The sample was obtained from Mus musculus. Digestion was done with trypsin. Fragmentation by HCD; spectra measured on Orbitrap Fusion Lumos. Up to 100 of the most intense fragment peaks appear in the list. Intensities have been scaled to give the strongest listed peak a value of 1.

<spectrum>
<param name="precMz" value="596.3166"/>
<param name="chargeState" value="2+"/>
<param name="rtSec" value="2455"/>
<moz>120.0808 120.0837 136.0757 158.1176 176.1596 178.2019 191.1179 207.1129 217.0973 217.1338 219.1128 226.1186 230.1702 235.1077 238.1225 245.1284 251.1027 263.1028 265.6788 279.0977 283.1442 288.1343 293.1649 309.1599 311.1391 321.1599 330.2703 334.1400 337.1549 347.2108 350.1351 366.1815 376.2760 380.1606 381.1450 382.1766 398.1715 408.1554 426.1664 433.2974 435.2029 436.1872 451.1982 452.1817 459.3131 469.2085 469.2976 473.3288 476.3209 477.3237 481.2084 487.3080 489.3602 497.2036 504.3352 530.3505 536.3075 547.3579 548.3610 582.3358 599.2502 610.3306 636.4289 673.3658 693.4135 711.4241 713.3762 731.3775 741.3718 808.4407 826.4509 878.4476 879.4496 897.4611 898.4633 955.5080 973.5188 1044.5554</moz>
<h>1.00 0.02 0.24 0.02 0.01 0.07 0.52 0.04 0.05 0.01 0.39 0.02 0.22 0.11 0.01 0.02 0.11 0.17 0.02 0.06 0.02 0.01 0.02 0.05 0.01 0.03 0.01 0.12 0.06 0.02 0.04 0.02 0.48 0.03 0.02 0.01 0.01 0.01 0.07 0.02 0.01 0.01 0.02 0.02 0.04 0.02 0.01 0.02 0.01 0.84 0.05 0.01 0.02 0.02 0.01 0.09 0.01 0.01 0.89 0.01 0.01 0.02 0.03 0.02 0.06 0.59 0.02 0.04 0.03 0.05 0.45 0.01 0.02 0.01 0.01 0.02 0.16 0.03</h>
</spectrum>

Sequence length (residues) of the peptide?
Residues: 8.

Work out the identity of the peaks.
  120.0808 imm. F
  136.0757 imm. Y
  191.1179 a2
  207.1129 int. YA-CO
  219.1128 b2
  230.1702 intact tag
  235.1077 int. YA
  251.1027 int. DY-CO
  263.1028 int. FD
  279.0977 int. DY
  334.1400 int. AFD
  347.2108 y4-H2O++
  350.1351 int. DYA
  366.1815 b3
  376.2760 y1
  426.1664 int. FDY
  459.3131 y2-H2O
  477.3237 y2
  481.2084 b4
  497.2036 int. AFDY
  530.3505 y3-H2O
  548.3610 y3
  693.4135 y4-H2O
  711.4241 y4
  808.4407 y5-H2O
  826.4509 y5
  955.5080 y6-H2O
  973.5188 y6
  1044.5554 y7

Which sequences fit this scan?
{"FAFDYATK[+229.1629]": "99%"}